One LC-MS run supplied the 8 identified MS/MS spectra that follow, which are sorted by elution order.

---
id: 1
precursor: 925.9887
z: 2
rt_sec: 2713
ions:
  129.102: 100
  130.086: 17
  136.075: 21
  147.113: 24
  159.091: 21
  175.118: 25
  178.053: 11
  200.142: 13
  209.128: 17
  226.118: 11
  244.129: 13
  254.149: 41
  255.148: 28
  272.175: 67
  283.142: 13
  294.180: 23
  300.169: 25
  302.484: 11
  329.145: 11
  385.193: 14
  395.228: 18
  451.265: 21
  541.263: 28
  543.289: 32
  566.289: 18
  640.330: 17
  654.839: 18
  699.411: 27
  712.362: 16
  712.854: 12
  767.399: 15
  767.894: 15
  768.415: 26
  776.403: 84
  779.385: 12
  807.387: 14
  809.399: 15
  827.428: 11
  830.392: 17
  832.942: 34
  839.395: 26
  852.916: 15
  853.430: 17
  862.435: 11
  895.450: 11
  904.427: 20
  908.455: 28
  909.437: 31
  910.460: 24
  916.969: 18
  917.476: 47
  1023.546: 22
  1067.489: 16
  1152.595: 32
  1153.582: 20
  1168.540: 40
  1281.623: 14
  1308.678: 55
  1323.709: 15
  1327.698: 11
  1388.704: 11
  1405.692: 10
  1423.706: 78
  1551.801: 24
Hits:
* WLKDGVELTREETFK (0.99)
Interpreted peaks: 129.102 = y1-H2O, 776.403 = y13 2+, 1423.706 = y12, 272.175 = a2, 1308.678 = y11, 917.476 = parent-NH3 2+, 832.942 = y14 2+, 543.289 = b4, 1152.595 = y9, 300.169 = b2, 1551.801 = y13, 147.113 = y1, 910.460 = y7, 294.180 = y2, 1023.546 = y8, 159.091 = imm(W), 916.969 = parent-H2O 2+, 395.228 = y3, 654.839 = y11 2+, 130.086 = y1-NH3, 712.362 = y12 2+, 767.894 = y13-NH3 2+, 767.399 = y13-H2O 2+, 244.129 = internal-KD, 1327.698 = b11, 1405.692 = y12-H2O

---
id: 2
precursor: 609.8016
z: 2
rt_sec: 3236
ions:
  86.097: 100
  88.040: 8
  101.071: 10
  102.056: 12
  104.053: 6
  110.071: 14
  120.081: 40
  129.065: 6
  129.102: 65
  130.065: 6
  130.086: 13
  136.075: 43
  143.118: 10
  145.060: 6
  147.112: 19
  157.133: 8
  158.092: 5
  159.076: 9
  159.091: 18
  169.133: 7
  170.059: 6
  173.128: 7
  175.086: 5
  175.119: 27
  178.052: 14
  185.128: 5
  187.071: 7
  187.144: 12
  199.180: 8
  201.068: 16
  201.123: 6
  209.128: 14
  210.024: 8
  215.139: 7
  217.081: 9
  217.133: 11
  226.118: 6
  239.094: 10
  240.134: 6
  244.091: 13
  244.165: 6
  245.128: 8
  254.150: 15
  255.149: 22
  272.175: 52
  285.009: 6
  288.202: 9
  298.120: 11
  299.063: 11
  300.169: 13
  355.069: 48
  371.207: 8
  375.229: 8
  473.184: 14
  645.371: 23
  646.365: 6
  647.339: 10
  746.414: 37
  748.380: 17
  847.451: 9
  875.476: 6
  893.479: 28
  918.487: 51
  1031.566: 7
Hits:
* C(nem)PFTGNVSIR (0.99)
Interpreted peaks: 86.097 = imm(L/I), 120.081 = imm(F), 746.414 = y7, 893.479 = y8, 175.119 = y1, 645.371 = y6, 201.068 = a1, 473.184 = b3, 298.120 = a2, 288.202 = y2, 875.476 = y8-H2O, 158.092 = y1-NH3
Likely interfering peptide: WIAVTTEEIR/2 at m/z 609.33, with 300.169 = b2, 371.207 = b3, 748.380 = y6, 847.451 = y7, 918.487 = y8, 1031.566 = y9

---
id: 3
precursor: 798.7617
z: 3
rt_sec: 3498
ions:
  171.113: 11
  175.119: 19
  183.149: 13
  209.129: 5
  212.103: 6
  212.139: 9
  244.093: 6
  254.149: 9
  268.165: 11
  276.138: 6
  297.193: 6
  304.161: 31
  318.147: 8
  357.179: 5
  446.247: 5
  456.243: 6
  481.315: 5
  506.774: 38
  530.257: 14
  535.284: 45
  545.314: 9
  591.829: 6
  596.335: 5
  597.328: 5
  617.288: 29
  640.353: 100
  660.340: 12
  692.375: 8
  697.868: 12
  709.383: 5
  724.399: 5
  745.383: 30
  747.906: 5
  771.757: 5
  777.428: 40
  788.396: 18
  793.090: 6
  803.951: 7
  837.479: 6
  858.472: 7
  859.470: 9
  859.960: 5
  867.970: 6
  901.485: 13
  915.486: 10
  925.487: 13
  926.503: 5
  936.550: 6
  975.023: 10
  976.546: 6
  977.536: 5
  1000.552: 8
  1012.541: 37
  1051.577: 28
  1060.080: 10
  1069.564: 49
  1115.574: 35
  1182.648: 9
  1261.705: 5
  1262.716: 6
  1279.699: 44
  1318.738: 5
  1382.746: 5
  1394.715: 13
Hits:
* KM(ox)GLVDQLVDPLGPGIKSPEER (0.99)
Interpreted peaks: 640.353 = y12 2+, 1069.564 = y10, 535.284 = y10 2+, 1279.699 = y12, 777.428 = parent-CH4SO 3+, 506.774 = y9 2+, 1012.541 = y9, 1115.574 = b10, 304.161 = y2, 745.383 = y6, 617.288 = y5, 1051.577 = b10-CH4SO, 175.119 = y1, 788.396 = b7, 530.257 = y4, 925.487 = y17 2+, 901.485 = b8, 1394.715 = y13, 697.868 = y13 2+, 660.340 = b6, 171.113 = internal-GL, 268.165 = internal-PLG, 915.486 = y8, 975.023 = y18 2+, 1060.080 = y20 2+, 859.470 = y16-NH3 2+, 212.139 = b2-CH4SO, 545.314 = b5, 1182.648 = y11, 318.147 = internal-M(ox)GL, 1000.552 = b9, 858.472 = y7, 803.951 = y15 2+, 456.243 = internal-LVDQ, 244.093 = internal-DQ, 936.550 = b9-CH4SO, 867.970 = y16 2+, 591.829 = y11 2+, 837.479 = b8-CH4SO, 793.090 = parent-NH3 3+, 212.103 = internal-GPG, 1262.716 = y12-H2O M+1, 276.138 = b2, 1261.705 = y12-H2O, 724.399 = b7-CH4SO, 446.247 = b4, 357.179 = internal-DQL, 1318.738 = b13-CH4SO, 1382.746 = b13, 481.315 = b5-CH4SO

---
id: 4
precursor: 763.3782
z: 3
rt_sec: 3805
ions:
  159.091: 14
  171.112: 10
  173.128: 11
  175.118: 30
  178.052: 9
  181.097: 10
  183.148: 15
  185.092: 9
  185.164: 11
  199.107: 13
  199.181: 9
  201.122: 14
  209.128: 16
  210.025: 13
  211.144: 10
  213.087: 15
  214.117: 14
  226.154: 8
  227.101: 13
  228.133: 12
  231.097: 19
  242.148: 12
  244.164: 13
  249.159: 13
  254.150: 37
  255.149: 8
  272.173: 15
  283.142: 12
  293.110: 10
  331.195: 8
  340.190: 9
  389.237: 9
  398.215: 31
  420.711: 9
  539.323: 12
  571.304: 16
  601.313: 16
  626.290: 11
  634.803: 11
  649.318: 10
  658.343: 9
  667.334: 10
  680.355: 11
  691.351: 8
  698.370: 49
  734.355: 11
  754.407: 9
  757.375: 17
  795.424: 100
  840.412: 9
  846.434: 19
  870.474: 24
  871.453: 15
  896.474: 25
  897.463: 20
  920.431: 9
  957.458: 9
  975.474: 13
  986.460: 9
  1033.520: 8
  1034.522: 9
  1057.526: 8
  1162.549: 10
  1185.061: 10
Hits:
* WLKDDVLYETETPPPDLEK (0.90)
Interpreted peaks: 795.424 = y7, 698.370 = y6, 398.215 = y7 2+, 896.474 = y8, 870.474 = b7, 757.375 = b6, 601.313 = y5, 272.173 = a2, 159.091 = imm(W), 680.355 = y6-H2O, 649.318 = internal-PPPDLE, 986.460 = y17-NH3 2+, 389.237 = y3, 1034.522 = b8 M+1, 1033.520 = b8

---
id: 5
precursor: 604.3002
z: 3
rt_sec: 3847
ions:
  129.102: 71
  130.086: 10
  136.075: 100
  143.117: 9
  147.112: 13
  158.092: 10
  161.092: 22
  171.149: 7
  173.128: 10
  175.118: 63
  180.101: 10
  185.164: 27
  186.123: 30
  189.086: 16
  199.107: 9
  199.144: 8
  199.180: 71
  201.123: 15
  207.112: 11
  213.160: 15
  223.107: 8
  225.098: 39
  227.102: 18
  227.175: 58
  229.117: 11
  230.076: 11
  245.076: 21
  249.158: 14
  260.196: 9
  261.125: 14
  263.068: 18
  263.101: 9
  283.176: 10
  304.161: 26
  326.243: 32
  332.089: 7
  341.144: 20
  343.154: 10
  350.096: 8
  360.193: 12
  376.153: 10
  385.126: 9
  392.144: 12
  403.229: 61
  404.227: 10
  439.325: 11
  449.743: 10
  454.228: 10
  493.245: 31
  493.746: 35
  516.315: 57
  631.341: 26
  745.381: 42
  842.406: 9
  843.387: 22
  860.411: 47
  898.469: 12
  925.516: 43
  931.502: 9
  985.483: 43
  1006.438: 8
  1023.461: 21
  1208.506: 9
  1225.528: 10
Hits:
* IIVIM(ox)DSYDNDLVER (0.99)
Interpreted peaks: 136.075 = imm(Y), 199.180 = a2, 175.118 = y1, 403.229 = y3, 227.175 = b2, 516.315 = y4, 860.411 = y7, 745.381 = y6, 326.243 = b3, 185.164 = internal-IV-CO, 304.161 = y2, 631.341 = y5, 843.387 = y7-NH3, 1023.461 = y8, 263.068 = internal-M(ox)D, 201.123 = internal-DL-CO, 213.160 = internal-IV, 261.125 = internal-IM(ox), 360.193 = internal-VIM(ox), 439.325 = b4, 229.117 = internal-DL, 230.076 = internal-DN, 1225.528 = y10, 158.092 = y1-NH3, 376.153 = internal-IM(ox)D, 842.406 = y7-H2O, 1208.506 = y10-NH3, 1006.438 = y8-NH3

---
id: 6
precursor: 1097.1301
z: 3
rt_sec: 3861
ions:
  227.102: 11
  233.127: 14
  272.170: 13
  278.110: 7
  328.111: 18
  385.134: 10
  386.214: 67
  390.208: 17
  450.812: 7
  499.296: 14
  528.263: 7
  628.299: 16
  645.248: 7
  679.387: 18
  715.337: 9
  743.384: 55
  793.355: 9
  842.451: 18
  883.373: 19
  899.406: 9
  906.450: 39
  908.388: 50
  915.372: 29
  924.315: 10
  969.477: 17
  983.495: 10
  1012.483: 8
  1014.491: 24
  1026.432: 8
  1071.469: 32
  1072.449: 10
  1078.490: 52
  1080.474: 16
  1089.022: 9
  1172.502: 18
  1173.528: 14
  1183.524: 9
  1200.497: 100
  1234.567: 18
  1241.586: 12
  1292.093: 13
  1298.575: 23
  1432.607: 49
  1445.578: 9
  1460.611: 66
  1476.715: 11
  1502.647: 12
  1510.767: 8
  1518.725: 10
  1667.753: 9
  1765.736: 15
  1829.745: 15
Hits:
* YNMRVEDYEPYPDDGM(ox)GYGDYPM(ox)LPNR (0.90)
Interpreted peaks: 1200.497 = b9, 386.214 = y3, 1460.611 = b11, 743.384 = y6, 1078.490 = y9, 908.388 = b7, 1432.607 = y24-NH3 2+, 906.450 = y7, 1071.469 = b8, 915.372 = y16 2+, 1014.491 = y9-CH4SO, 1298.575 = y11, 883.373 = y16-CH4SO 2+, 679.387 = y6-CH4SO, 328.111 = internal-PDD, 842.451 = y7-CH4SO, 1172.502 = a9, 1765.736 = y16-CH4SO, 1829.745 = y16, 499.296 = y4, 1502.647 = y13, 227.102 = internal-EP, 385.134 = internal-PDDG, 793.355 = b6, 645.248 = internal-PYPDDG, 278.110 = b2

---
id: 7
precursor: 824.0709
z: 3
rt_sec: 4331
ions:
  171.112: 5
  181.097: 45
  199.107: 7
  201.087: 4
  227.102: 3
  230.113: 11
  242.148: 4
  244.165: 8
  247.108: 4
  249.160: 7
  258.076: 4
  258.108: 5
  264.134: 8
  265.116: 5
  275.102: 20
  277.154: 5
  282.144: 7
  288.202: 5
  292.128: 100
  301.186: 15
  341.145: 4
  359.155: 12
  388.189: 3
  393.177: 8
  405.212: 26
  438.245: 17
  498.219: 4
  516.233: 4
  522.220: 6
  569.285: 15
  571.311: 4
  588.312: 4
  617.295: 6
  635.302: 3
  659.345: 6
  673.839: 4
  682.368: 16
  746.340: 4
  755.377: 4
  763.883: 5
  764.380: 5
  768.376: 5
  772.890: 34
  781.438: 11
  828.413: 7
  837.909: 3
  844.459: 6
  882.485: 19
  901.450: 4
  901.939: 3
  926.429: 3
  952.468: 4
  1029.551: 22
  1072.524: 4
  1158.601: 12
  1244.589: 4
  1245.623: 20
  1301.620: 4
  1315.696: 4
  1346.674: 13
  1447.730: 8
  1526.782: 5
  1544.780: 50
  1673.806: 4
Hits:
* YQLYTGAEPTTSEFTVLMHGPK (0.99)
Interpreted peaks: 292.128 = b2, 1544.780 = y14, 181.097 = internal-PT-H2O, 772.890 = y14 2+, 405.212 = b3, 1029.551 = y9, 275.102 = b2-NH3, 1245.623 = y11, 882.485 = y8, 438.245 = y4, 682.368 = y6, 301.186 = y3, 569.285 = y5, 1346.674 = y12, 1158.601 = y10, 359.155 = internal-TGAE, 230.113 = internal-TGA, 781.438 = y7, 244.165 = y2, 1447.730 = y13, 264.134 = a2, 393.177 = internal-YTGA, 199.107 = internal-PT, 828.413 = y15-H2O 2+, 249.160 = internal-LY-CO, 258.108 = internal-GAE, 764.380 = y14-NH3 2+, 171.112 = internal-PT-CO, 763.883 = y14-H2O 2+, 265.116 = internal-YT, 277.154 = internal-LY, 242.148 = internal-QL, 516.233 = internal-PTTSE, 247.108 = internal-YT-H2O, 1673.806 = y15, 673.839 = y12 2+, 201.087 = internal-AE, 926.429 = b8, 388.189 = b3-NH3, 227.102 = internal-EP

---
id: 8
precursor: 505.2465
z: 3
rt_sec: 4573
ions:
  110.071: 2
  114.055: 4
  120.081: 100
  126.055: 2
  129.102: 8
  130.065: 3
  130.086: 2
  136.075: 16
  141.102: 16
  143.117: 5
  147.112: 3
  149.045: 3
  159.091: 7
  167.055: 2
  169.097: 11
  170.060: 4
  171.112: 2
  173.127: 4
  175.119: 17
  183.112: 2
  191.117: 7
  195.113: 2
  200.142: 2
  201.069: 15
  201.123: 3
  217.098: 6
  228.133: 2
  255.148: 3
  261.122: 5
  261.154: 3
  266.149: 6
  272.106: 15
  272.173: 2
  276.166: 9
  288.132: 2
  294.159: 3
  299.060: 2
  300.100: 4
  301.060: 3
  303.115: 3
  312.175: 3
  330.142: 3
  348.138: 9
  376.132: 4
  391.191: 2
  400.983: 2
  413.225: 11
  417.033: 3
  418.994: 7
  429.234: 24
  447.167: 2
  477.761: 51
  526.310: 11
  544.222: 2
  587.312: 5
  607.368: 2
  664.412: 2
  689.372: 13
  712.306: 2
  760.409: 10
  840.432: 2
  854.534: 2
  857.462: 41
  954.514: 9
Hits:
* (ac)-AFC(nem)APPAYLTHR (0.99)
Interpreted peaks: 120.081 = imm(F), 477.761 = y8 2+, 857.462 = y7, 429.234 = y7 2+, 175.119 = y1, 141.102 = internal-AP-CO, 136.075 = imm(Y), 272.106 = internal-C(nem)A-CO, 689.372 = y5, 526.310 = y4, 169.097 = internal-AP, 413.225 = y3, 760.409 = y6, 348.138 = internal-FC(nem)-CO, 954.514 = y8, 266.149 = internal-APP, 261.122 = b2, 376.132 = internal-FC(nem), 300.100 = internal-C(nem)A, 114.055 = b1, 312.175 = y2, 255.148 = y4-NH3 2+, 110.071 = imm(H), 195.113 = internal-PP, 840.432 = y7-NH3, 447.167 = internal-FC(nem)A, 544.222 = internal-FC(nem)AP

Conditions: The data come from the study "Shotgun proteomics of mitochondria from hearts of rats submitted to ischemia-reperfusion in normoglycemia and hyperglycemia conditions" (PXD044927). Source organism: Rattus norvegicus. Sample conditions: material: cardiac mitochondria; treatment: ex vivo ischemia-reperfusion; medium: hyperglycemic Krebs-Henseleit buffer. Peptides were generated by digestion with trypsin. MS instrument: Q Exactive HF.